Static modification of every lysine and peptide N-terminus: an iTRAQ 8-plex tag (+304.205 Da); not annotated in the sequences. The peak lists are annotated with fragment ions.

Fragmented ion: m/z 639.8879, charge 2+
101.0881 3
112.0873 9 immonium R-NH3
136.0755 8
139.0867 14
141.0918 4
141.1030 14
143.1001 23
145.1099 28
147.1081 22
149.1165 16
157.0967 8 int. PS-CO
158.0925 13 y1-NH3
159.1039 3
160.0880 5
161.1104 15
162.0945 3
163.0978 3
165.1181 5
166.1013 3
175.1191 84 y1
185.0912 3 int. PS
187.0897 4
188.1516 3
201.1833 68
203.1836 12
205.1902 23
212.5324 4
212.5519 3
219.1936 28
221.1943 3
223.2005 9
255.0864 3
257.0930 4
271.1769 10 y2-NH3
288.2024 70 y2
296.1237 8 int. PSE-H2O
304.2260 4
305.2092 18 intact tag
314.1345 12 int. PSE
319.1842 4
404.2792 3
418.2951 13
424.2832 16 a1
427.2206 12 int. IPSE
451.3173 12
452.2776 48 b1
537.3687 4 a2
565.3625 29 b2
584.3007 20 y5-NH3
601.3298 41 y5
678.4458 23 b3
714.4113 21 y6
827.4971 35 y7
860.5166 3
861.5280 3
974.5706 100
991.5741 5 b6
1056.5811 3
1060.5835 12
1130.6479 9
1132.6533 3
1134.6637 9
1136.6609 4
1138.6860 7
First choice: FIIPSEIR, probability 99%
Mods: only the fixed ones
Intensity explained: 48%
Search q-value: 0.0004
Measured neutral mass: 1277.761 Da
Order not shown by the fragments: P4-E6

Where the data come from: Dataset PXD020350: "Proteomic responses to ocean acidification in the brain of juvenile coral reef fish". The sample comes from Acanthochromis polyacanthus. Conditions of this sample: material: whole brain; time: juvenile, 5 weeks old; extract: protein, tryptic peptides, SCX fractionated; mixed channels: control and elevated CO2 (short-term, long-term, inter-generational) for sensitive and tolerant parental phenotypes. Digestion of the proteins employed trypsin. What were the spectra measured on? Q Exactive HF.